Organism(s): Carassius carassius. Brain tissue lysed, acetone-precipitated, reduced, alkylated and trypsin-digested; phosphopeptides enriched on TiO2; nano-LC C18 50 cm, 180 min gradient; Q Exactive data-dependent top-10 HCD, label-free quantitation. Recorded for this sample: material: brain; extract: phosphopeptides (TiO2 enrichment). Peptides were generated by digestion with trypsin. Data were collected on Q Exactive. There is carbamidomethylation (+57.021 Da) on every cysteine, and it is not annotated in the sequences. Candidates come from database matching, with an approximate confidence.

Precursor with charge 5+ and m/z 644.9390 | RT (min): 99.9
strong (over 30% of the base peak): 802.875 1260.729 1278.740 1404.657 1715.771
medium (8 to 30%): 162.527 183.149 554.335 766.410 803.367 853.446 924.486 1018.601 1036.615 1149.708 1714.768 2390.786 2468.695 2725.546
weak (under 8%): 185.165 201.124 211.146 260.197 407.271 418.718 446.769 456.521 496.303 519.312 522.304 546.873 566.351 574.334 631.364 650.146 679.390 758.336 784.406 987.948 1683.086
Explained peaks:
ion	m/z
y2	260.197
y3	407.271
y4	554.335
y6	766.410
y7	853.446
y8	924.486
y13	1404.657
y15^2	802.875
b10	1036.615
b11	1149.708
b12	1278.740
y7-NH3^2	418.718
y14-H2O^2	758.336
y16-H2O	1714.768
y16-NH3	1715.771
b6-NH3	679.390
b10-H2O	1018.601
b11-H2O^2	566.351
b12-H2O	1260.729
b12-NH3^2	631.364
PI-CO internal	183.149
PI internal	211.146
Match: QKDKPVAGIVIEPIQAEGGDNHASPDFFIK
ID confidence: 0.90
Modified residues: none; Precursor mass error: +0.7 ppm; Share of listed intensity explained: 79%; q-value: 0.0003